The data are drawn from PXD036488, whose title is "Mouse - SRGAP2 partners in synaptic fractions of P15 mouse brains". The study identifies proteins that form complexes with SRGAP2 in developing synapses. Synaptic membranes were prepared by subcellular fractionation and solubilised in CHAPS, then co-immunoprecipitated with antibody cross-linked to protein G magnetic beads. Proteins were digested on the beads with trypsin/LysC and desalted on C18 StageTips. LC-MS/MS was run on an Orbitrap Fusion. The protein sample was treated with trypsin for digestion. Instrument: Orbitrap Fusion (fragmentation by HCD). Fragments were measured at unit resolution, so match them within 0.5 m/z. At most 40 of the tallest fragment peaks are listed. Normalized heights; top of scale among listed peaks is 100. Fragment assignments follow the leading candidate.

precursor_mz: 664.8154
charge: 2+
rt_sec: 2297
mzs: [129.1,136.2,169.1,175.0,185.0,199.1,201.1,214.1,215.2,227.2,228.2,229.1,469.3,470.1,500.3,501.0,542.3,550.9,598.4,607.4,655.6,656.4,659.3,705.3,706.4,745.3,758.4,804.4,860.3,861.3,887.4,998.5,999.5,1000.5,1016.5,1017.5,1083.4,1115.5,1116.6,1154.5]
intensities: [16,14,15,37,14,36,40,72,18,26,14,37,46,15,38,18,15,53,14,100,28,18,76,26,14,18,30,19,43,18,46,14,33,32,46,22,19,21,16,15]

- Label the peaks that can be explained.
  175.0,y1
469.3,y3
550.9,y9++
607.4,y10++
229.1,b2
745.3,b7
860.3,b8
1154.5,b10
1083.4,y9-NH3
598.4,y10-H2O++
201.1,a2
655.6,precursor-H2O++
470.1,y3 iso1
861.3,b8 iso1

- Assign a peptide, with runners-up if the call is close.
  DLASSRDDFFR (prob. 99%)

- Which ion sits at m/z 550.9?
  Assignment for m/z 550.9: y9++, i.e. the last 9 residues (ASSRDDFFR), charge 2+.

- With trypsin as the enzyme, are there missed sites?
  1, after R6.

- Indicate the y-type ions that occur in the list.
  y1, y3, y9 and y10.